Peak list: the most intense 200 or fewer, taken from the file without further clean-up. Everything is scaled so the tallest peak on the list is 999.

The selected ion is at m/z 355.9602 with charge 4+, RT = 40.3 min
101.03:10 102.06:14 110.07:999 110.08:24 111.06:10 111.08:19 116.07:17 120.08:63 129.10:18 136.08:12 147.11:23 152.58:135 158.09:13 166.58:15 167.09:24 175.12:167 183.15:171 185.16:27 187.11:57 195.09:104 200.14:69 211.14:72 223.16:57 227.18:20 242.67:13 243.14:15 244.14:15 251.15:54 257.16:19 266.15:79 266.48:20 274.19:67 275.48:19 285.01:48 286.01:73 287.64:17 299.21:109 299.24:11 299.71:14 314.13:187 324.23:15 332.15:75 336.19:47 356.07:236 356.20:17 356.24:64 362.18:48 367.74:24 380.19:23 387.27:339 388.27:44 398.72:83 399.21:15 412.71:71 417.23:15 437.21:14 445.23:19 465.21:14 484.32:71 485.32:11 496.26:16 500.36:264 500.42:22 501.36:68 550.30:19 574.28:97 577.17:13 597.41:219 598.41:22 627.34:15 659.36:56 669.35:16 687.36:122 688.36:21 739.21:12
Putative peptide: HGHIELHPLLVR
Confidence in the match: 0.99
PTMs: none; Calculated monoisotopic mass: 1419.8099 Da; Bonds covered: 9 of 11; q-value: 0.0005; Organism: Homo sapiens; Neutral mass: 1419.812 Da
Peaks accounted for: 110.07 imm(H), 387.27 y3, 500.36 y4, 597.41 y5, 314.13 b3-H2O, 183.15 int(PL-CO), 175.12 y1, 687.36 b6, 299.21 y5++, 195.09 b2, 574.28 b5, 332.15 b3, 211.14 int(PL), 412.71 b7++, 501.36 y4 isotope, 274.19 y2, 223.16 int(HI-CO), 659.36 a6, 251.15 int(HI), 362.18 int(HIE-H2O), 388.27 y3 isotope, 167.09 a2, 367.74 y6++, 380.19 int(HIE), 598.41 y5 isotope, 688.36 b6 isotope, 227.18 int(LL), 257.16 y2-NH3, 275.48 b7+++, 111.08 imm(H) isotope, 287.64 b5++, 669.35 b6-H2O, 166.58 b3++, 324.23 int(PLL), 243.14 int(IE), 102.06 imm(E), 299.71 y5++ isotope, 437.21 int(GHIE), 158.09 y1-NH3

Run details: The sample originates from Homo sapiens. Experimental condition: material: tumor tissue; clinical group: papillary craniopharyngioma. The peptides come from proteins digested with trypsin. Measured on Q Exactive Plus (HCD).